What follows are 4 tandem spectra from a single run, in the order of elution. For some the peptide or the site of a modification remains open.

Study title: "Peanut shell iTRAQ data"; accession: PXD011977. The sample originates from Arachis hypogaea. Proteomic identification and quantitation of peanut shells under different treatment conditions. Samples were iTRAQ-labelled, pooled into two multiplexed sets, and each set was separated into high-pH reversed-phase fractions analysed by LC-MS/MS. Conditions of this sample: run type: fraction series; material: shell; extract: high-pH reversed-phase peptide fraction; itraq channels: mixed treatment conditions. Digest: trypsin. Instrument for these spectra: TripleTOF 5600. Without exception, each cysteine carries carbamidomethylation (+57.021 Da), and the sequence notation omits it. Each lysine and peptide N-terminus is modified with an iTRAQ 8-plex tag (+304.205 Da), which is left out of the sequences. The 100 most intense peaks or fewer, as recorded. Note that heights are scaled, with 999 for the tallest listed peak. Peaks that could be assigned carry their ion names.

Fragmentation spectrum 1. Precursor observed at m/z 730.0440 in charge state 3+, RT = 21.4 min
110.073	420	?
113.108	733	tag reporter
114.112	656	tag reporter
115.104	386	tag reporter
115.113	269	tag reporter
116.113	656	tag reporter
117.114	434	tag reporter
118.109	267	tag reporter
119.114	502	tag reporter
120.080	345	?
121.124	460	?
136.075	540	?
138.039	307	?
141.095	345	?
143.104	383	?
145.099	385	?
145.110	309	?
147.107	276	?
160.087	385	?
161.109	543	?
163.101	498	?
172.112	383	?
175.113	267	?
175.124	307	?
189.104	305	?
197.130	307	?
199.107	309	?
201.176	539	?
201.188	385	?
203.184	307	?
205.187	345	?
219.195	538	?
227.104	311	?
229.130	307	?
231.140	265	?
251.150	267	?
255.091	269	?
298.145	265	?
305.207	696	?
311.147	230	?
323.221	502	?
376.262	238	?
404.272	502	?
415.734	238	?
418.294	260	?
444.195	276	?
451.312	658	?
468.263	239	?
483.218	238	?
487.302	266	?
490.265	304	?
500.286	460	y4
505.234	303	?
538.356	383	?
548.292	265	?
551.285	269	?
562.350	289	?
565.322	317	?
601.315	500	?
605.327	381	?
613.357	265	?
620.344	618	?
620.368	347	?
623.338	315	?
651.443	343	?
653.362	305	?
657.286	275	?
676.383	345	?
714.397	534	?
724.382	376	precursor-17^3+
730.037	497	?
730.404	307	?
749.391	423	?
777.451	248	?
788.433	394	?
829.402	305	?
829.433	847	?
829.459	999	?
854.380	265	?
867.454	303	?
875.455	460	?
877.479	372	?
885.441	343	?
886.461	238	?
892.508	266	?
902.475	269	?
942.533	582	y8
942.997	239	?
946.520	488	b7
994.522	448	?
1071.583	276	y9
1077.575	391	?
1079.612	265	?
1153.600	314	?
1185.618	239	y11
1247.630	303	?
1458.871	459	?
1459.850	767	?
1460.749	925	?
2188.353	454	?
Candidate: VTDPTGAGGGEIDITPVER
Match probability: 0.90
Not ruled out: -
Neutral mass: 2187.110 Da

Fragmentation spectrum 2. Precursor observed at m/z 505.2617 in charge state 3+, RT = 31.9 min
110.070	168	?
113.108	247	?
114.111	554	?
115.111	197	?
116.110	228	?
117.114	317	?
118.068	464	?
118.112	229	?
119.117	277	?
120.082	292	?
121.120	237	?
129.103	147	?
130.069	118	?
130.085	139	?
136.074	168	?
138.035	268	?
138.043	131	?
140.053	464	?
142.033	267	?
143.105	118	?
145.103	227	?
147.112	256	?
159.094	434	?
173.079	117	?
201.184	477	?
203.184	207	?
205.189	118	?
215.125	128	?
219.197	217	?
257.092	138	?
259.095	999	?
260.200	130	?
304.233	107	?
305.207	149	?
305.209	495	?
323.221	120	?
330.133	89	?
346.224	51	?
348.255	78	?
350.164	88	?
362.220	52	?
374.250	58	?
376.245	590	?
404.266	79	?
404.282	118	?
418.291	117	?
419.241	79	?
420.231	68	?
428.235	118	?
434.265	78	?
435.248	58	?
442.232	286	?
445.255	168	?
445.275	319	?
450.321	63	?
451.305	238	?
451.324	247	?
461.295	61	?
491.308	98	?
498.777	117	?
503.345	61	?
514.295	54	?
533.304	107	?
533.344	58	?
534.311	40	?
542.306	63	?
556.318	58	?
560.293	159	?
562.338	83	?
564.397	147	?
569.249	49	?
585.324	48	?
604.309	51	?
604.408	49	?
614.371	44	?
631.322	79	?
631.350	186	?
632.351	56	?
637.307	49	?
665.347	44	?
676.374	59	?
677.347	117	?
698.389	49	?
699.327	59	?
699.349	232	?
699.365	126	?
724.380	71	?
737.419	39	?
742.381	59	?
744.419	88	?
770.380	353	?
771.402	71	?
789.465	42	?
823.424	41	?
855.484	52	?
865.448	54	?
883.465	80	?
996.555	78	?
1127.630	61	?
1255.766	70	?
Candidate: no peptide assigned
Neutral mass: 1512.763 Da

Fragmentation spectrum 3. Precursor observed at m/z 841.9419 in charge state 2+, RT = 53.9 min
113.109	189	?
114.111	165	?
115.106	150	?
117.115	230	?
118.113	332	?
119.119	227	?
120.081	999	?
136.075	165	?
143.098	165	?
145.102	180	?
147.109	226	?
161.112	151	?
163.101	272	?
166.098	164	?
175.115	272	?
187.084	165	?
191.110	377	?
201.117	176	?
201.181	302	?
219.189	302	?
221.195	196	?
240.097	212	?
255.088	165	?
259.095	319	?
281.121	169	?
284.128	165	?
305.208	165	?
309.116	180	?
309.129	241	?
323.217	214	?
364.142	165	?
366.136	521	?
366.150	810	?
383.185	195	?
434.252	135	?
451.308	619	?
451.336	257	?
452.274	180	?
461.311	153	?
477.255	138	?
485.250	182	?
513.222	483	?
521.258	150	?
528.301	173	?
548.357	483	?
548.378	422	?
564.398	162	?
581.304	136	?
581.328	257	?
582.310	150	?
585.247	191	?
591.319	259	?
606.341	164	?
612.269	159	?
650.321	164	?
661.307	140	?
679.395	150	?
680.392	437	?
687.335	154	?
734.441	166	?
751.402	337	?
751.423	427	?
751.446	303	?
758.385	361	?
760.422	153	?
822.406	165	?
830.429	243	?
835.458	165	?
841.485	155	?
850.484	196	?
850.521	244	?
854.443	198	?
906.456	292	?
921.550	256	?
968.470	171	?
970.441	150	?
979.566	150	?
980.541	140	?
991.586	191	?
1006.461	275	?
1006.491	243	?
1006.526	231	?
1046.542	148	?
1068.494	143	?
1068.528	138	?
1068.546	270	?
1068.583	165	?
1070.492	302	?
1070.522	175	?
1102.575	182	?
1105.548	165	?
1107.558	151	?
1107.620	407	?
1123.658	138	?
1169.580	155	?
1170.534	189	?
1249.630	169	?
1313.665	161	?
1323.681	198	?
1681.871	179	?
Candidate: unassigned
Neutral mass: 1681.869 Da

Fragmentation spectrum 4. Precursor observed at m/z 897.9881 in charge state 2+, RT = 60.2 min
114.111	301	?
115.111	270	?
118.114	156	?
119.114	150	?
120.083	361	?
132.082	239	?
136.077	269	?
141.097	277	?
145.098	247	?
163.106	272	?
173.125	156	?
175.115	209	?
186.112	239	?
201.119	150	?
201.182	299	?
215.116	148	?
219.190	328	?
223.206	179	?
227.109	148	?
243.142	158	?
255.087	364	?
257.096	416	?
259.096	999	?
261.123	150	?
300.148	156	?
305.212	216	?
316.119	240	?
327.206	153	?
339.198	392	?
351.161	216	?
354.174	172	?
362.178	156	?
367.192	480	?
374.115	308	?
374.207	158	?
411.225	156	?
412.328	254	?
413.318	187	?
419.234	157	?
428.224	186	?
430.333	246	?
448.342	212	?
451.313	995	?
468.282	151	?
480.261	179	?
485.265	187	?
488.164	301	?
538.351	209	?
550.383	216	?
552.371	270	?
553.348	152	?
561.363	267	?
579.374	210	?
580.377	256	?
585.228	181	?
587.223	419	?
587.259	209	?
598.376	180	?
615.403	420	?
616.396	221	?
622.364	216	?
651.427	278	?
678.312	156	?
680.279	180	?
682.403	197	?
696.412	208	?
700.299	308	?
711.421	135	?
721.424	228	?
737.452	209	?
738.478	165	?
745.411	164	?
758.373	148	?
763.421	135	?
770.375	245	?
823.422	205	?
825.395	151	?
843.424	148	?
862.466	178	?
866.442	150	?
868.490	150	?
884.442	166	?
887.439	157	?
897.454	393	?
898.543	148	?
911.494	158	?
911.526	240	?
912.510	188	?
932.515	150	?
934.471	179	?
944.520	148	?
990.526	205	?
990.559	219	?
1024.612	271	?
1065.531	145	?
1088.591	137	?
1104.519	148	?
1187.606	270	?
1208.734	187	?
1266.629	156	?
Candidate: unassigned
Neutral mass: 1793.962 Da